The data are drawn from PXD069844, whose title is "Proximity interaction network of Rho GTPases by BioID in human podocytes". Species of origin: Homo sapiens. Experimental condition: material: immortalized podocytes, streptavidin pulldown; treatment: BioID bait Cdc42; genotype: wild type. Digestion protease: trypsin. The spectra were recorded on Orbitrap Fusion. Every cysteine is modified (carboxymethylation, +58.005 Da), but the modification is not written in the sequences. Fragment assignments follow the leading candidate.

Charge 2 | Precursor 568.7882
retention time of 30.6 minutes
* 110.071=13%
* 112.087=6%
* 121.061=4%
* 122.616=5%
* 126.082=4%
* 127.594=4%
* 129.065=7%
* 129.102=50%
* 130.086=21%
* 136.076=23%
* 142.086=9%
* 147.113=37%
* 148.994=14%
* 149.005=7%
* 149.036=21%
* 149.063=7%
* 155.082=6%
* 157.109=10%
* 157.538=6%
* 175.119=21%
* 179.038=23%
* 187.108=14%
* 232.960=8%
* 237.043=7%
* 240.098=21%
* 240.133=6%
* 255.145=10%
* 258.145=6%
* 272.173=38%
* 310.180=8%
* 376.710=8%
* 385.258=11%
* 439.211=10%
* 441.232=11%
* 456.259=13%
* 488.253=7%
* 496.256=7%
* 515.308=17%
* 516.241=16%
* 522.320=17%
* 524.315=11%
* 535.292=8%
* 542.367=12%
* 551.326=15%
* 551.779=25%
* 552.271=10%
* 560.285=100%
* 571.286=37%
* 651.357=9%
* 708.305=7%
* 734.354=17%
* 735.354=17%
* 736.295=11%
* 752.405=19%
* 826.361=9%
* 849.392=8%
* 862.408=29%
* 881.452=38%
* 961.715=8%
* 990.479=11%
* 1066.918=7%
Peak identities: 112.087 is Imm-R-NH3, 129.102 is y1-H2O, 130.086 is y1-NH3, 136.076 is Imm-Y, 147.113 is y1, 258.145 is y2-NH3, 456.259 is b4, 560.285 is prec-NH3²⁺, 571.286 is b5, 734.354 is b6, 849.392 is y7-H2O, 862.408 is b7, 990.479 is b8
Sequence: RLADDYQQK [almost certain]
Modifications: none
Formula: C48H77N15O17
Calculated monoisotopic mass: 1135.5622 Da
Explained intensity: 38%
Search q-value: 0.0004
Protein: MAP7 domain-containing protein 3 (MAP7D3, Q8IWC1)
Residues: 154-162
Observed mass: 1135.562 Da
Residues whose order the peaks leave open: R1-D4